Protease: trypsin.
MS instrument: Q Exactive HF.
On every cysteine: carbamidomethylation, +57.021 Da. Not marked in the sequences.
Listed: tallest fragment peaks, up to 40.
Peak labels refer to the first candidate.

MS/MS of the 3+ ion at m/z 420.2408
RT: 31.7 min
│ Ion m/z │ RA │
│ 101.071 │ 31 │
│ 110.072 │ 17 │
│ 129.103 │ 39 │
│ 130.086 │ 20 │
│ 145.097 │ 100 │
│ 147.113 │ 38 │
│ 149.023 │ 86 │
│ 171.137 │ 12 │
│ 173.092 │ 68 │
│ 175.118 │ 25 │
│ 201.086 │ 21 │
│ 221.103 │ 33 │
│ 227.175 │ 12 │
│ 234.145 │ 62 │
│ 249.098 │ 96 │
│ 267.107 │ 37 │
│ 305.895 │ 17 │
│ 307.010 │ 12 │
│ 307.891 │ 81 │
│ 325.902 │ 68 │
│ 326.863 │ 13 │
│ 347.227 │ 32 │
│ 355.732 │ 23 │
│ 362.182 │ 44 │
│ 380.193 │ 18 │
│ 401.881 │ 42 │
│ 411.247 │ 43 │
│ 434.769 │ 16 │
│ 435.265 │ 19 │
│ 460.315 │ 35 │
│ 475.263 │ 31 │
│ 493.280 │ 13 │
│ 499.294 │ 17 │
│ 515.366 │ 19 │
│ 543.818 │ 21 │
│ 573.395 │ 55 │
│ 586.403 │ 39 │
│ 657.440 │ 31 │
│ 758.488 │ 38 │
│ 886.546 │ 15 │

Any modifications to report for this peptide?
No reportable modification.

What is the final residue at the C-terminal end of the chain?
Arginine [R].

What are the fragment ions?
145.097 a2 | 173.092 b2 | 586.403 y5 | 758.488 y7 | 657.440 y6 | 101.071 Q immonium | 175.118 y1 | 543.818 y10(2+) | 435.265 y8-NH3(2+) | 515.366 y4 | 499.294 y9-H2O(2+) | 434.769 y8-H2O(2+) | 886.546 y8

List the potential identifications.
TAAEQTAAIVKR
How sure: 99%
Likely also present: EHILLSK [z=2] - 147.113 y1 | 234.145 y2 | 267.107 b2 | 347.227 y3 | 380.193 b3 | 460.315 y4 | 573.395 y5